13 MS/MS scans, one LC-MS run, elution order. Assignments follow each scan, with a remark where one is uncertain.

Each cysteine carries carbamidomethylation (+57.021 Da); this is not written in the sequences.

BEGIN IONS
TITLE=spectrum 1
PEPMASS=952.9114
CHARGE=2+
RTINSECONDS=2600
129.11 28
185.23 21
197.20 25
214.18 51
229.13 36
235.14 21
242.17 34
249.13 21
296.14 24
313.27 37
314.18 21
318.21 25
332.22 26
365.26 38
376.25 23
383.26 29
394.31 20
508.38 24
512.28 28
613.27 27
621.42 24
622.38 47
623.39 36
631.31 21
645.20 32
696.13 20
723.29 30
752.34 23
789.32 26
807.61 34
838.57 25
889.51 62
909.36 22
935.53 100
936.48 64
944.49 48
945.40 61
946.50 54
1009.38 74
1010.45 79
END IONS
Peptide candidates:
  QLASM[+15.9949]TFTPCGSQDM[+15.9949]AK, probability 0.90
Interpreted peaks: 365.26: y3 | 752.34: y7 | 1009.38: y9 | 242.17: b2 | 313.27: b3 | 129.11: y1-H2O | 296.14: b3-NH3 | 383.26: b4-NH3 | 631.31: b6-NH3 | 214.18: a2

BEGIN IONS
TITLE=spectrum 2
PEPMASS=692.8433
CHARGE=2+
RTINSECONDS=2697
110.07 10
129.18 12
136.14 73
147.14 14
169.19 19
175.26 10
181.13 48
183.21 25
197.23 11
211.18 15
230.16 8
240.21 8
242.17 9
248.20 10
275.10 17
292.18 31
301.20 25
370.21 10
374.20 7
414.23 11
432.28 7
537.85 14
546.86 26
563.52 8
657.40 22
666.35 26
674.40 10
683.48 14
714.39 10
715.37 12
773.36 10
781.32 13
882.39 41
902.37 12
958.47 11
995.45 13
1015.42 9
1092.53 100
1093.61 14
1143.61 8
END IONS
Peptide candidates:
  IQQLEGFHCPR, probability 0.90
Interpreted peaks: 175.26: y1 | 432.28: y3 | 773.36: y6 | 902.37: y7 | 1015.42: y8 | 1143.61: y9 | 242.17: b2 | 370.21: b3 | 414.23: y3-H2O | 563.52: y9-H2O++ | 110.07: imm H

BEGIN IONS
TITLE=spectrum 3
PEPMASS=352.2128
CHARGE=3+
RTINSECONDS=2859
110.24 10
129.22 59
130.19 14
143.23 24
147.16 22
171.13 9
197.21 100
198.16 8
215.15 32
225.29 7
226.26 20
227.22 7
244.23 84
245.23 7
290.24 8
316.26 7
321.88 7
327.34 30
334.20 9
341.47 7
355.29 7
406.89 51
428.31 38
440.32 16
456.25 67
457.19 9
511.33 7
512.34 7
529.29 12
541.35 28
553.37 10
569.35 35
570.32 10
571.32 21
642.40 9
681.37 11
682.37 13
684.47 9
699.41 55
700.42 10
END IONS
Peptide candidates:
  EILGLREPK, probability 0.99
Interpreted peaks: 147.16: y1 | 244.23: y2 | 529.29: y4 | 642.40: y5 | 321.88: y5++ | 699.41: y6 | 406.89: y7++ | 355.29: y3-H2O | 511.33: y4-H2O | 512.34: y4-NH3 | 681.37: y6-H2O | 215.15: a2 | 682.37: b6 or y6-NH3 | 700.42: y6 isotope

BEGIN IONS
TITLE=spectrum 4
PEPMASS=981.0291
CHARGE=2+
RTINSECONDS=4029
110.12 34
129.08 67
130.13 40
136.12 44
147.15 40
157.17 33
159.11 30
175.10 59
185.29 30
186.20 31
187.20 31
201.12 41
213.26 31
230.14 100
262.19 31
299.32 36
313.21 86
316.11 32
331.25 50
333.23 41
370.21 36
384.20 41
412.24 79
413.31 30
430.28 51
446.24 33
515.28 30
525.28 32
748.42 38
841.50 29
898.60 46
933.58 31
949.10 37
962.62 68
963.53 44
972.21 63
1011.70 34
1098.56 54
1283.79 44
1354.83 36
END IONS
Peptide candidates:
  TQTVLAGQSLGGVTALM[+15.9949]AAR, probability 0.90
Interpreted peaks: 175.10: y1 | 962.62: y10 | 230.14: b2 | 331.25: b3 | 430.28: b4 | 157.17: y1-H2O | 299.32: y3-H2O | 446.24: y4-H2O | 313.21: b3-H2O | 412.24: b4-H2O | 525.28: b5-H2O | 972.21: p-H2O++ | 963.53: y10 isotope

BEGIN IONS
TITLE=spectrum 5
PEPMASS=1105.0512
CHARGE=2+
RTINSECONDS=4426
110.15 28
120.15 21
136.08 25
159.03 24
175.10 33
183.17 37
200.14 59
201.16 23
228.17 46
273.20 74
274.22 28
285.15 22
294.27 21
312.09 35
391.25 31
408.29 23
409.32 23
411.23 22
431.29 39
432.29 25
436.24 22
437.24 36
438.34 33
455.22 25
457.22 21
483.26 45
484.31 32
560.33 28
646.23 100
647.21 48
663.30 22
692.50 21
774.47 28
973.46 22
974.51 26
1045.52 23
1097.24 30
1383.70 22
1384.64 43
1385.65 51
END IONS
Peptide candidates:
  QVTGNYYPELASLNVEHFK, probability 0.90
Interpreted peaks: 294.27: y2 | 431.29: y3 | 560.33: y4 | 973.46: y8 | 1383.70: y12 | 692.50: y12++ | 228.17: b2 | 663.30: b6 | 312.09: b3-NH3 | 483.26: b5-NH3 | 646.23: b6-NH3 | 200.14: a2 | 110.15: imm H | 120.15: imm F | 136.08: imm Y | 647.21: b6-NH3 isotope

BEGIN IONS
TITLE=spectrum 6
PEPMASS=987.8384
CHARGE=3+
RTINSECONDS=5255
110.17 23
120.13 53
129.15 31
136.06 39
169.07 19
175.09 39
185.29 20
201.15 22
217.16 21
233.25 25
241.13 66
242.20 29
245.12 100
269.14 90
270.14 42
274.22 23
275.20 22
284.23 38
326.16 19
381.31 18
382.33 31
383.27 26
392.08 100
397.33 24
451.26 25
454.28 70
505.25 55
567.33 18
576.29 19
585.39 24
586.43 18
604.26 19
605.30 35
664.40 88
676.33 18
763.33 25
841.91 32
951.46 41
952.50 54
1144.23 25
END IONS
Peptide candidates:
  DEFIVAPGFSTDPLEEQHSVVPGLLHK, probability 0.90
Interpreted peaks: 284.23: y2 | 397.33: y3 | 567.33: y5 | 664.40: y6 | 382.33: y7++ | 841.91: y15++ | 1144.23: y21++ | 245.12: b2 | 392.08: b3 | 505.25: b4 | 604.26: b5 | 129.15: y1-H2O | 217.16: a2 | 576.29: a5 | 763.33: y21+++ or y7 | 110.17: imm H | 120.13: imm F

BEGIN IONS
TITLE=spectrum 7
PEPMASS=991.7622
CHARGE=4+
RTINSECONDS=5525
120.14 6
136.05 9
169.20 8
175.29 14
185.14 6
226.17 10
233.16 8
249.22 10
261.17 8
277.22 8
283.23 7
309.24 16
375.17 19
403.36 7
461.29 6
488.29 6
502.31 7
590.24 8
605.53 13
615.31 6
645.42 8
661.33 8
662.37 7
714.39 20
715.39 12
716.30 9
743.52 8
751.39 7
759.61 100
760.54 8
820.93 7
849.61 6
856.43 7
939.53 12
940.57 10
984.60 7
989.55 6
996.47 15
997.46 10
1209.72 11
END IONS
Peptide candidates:
  IYAGNDGGENAPVVKPTFIEPYNPPNPQQIQIVLDR, probability 0.90
Interpreted peaks: 175.29: y1 | 403.36: y3 | 615.31: y5 | 743.52: y6 | 856.43: y7 | 984.60: y8 | 1209.72: y10 | 605.53: y10++ | 759.61: y13++ | 277.22: b2 | 249.22: a2 | 120.14: imm F | 136.05: imm Y

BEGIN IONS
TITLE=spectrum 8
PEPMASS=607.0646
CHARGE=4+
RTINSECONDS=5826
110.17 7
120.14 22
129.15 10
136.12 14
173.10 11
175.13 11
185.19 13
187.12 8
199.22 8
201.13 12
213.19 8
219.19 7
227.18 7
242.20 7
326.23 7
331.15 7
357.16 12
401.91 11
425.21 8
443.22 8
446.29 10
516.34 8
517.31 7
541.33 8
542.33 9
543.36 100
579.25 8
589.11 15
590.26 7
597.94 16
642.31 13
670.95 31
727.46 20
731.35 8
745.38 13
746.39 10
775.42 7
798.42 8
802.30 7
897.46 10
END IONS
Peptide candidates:
  QAPDFTAAAVLGSGEIVDKFNFK, probability 0.90
Interpreted peaks: 798.42: y6 | 897.46: y7 | 670.95: y12++ | 727.46: y13++ | 731.35: b7 | 802.30: b8 | 401.91: b8++ | 543.36: b11++ | 129.15: y1-H2O | 541.33: b5-H2O | 542.33: y15+++ or b5-NH3 | 642.31: y11++ or b6-H2O | 120.14: imm F

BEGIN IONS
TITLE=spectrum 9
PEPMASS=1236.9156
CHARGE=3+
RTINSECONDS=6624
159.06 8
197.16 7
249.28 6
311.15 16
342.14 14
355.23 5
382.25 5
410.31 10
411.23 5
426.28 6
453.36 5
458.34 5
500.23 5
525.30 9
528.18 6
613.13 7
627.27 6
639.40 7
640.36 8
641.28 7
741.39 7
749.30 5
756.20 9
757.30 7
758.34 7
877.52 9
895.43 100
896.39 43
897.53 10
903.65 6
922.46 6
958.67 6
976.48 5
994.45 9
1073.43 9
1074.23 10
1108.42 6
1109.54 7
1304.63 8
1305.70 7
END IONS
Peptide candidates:
  YIADSNSGLLGLQPEDWLDMADPVNVPGTSDQYK, probability 0.60
Interpreted peaks: 640.36: y5 | 741.39: y6 | 895.43: y8 | 994.45: y9 | 1108.42: y10 | 1304.63: y12 | 877.52: y8-H2O | 976.48: y9-H2O | 1073.43: b11-H2O | 249.28: a2 | 159.06: imm W | 896.39: y8 isotope | 1305.70: y12 isotope

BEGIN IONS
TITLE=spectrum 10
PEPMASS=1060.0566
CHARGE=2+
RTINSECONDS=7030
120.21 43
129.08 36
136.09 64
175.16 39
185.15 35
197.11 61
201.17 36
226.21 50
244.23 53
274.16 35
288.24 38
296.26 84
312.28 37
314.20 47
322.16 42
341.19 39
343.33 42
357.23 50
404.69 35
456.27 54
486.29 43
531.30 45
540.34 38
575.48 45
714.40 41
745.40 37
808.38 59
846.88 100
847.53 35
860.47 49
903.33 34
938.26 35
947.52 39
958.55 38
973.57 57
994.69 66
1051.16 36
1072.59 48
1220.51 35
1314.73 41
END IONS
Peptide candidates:
  WYSGPTLLEVLETVDIQR, probability 0.90
Interpreted peaks: 175.16: y1 | 531.30: y4 | 860.47: y7 | 973.57: y8 | 1072.59: y9 | 1314.73: y11 | 322.16: a2 | 714.40: y12++ or y6-NH3 | 1051.16: p-H2O++ | 136.09: imm Y

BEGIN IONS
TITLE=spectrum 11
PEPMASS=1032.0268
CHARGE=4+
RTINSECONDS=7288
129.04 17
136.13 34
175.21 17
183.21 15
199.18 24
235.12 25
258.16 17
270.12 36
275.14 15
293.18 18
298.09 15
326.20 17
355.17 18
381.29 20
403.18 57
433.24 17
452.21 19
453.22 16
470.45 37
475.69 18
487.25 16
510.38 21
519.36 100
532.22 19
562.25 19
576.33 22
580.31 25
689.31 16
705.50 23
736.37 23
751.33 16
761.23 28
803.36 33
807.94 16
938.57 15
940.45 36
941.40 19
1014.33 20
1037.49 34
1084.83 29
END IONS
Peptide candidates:
  [-17.0265]-QYQENDLPDLIALHDRPFLLILDGVTDPHNLGACLR, probability 0.90
Interpreted peaks: 175.21: y1 | 519.36: y4 | 576.33: y5 | 689.31: y6 | 803.36: y7 | 940.45: y8 | 1037.49: y9 | 705.50: y13++ | 938.57: y25+++ | 1084.83: y29+++ | 275.14: b2 | 403.18: b3 | 532.22: b4 | 761.23: b6 | 381.29: b6++ | 270.12: y2-H2O | 258.16: b2-NH3 | 136.13: imm Y | 941.40: y8 isotope

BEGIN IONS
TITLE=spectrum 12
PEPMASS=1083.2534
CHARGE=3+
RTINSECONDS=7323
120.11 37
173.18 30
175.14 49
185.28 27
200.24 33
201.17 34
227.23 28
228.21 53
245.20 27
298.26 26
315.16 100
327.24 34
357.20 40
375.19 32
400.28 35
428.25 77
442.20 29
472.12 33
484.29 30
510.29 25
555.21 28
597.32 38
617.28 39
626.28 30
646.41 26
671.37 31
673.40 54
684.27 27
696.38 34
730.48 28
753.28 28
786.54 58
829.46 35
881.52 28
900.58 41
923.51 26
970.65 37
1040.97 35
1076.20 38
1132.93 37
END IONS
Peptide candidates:
  SLNLVSEQLLAANGLNHQDLFAILGQLAER, probability 0.90
Interpreted peaks: 175.14: y1 | 375.19: y3 | 673.40: y6 | 786.54: y7 | 970.65: y9 | 1040.97: y19++ | 1076.20: y20++ | 1132.93: y21++ | 201.17: b2 | 315.16: b3 | 428.25: b4 | 881.52: y8-H2O | 298.26: b3-NH3 | 510.29: b5-NH3 | 597.32: b6-NH3 | 173.18: a2 | 120.11: imm F

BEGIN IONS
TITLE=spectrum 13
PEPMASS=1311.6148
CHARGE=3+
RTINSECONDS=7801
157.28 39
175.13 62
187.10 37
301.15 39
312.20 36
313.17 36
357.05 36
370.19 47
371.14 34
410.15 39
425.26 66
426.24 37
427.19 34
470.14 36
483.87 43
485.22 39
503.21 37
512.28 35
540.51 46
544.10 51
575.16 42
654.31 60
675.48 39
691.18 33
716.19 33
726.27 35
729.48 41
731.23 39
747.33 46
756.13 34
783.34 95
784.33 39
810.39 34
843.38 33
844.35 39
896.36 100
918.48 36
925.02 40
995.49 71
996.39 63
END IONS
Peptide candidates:
  SVNSMGLGMM[+15.9949]GGGSLDDALGELETGSADAVVVLENDLHR, probability 0.40
  SVNSMGLGM[+15.9949]MGGGSLDDALGELETGSADAVVVLENDLHR, probability 0.30
  SVNSM[+15.9949]GLGMMGGGSLDDALGELETGSADAVVVLENDLHR, probability 0.20
Interpreted peaks (first sequence): 175.13: y1 | 312.20: y2 | 425.26: y3 | 654.31: y5 | 783.34: y6 | 896.36: y7 | 995.49: y8 | 187.10: b2 | 301.15: b3 | 370.19: b4-H2O | 925.02: b20-H2O++ | 784.33: y6 isotope

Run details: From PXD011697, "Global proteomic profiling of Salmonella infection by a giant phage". Sample: Salmonella phage SPN3US. Experimental condition: material: cells; medium: M9CA medium with glucose. Digestion: trypsin. Instrument = Orbitrap Fusion Lumos. Expect fragment mass errors of up to 0.5 m/z.